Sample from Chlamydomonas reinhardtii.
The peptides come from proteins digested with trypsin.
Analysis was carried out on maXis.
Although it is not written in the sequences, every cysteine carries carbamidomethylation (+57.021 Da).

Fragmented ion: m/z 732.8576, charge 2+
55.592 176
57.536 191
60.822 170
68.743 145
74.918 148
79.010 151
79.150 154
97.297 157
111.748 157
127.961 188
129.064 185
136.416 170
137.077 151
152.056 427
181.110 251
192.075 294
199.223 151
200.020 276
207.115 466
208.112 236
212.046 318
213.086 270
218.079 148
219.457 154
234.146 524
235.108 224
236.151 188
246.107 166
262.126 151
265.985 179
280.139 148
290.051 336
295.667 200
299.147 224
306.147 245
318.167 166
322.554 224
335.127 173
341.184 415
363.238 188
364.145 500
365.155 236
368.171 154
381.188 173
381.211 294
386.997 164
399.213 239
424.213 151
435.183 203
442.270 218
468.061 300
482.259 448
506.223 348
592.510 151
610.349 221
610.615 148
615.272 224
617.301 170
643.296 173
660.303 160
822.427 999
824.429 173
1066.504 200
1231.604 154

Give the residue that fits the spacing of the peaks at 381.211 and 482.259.
The match is threonine (T): gap 101.048, residue mass 101.048.

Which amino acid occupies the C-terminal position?
The residue is lysine (K).

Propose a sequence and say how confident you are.
* AYEAAHPDKTFSK (99%)

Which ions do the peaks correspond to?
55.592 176 unassigned
57.536 191 unassigned
60.822 170 unassigned
68.743 145 unassigned
74.918 148 unassigned
79.010 151 unassigned
79.150 154 unassigned
97.297 157 unassigned
111.748 157 unassigned
127.961 188 unassigned
129.064 185 unassigned
136.416 170 unassigned
137.077 151 unassigned
152.056 427 unassigned
181.110 251 unassigned
192.075 294 unassigned
199.223 151 unassigned
200.020 276 unassigned
207.115 466 a2
208.112 236 unassigned
212.046 318 unassigned
213.086 270 unassigned
218.079 148 unassigned
219.457 154 unassigned
234.146 524 y2
235.108 224 b2
236.151 188 unassigned
246.107 166 unassigned
262.126 151 unassigned
265.985 179 unassigned
280.139 148 int. AAH
290.051 336 unassigned
295.667 200 unassigned
299.147 224 unassigned
306.147 245 unassigned
318.167 166 unassigned
322.554 224 unassigned
335.127 173 unassigned
341.184 415 unassigned
363.238 188 unassigned
364.145 500 b3
365.155 236 unassigned
368.171 154 unassigned
381.188 173 unassigned
381.211 294 y3
386.997 164 unassigned
399.213 239 unassigned
424.213 151 unassigned
435.183 203 b4
442.270 218 unassigned
468.061 300 unassigned
482.259 448 y4
506.223 348 b5
592.510 151 unassigned
610.349 221 y5
610.615 148 unassigned
615.272 224 unassigned
617.301 170 unassigned
643.296 173 b6
660.303 160 unassigned
822.427 999 y7
824.429 173 unassigned
1066.504 200 b10-H2O
1231.604 154 unassigned

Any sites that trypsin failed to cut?
Yes: after K9 (1 in all).

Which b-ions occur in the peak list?
b2, b3, b4, b5 and b6.

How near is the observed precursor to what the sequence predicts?
Using the theoretical m/z of 732.8595, one obtains an error of -2.6 ppm.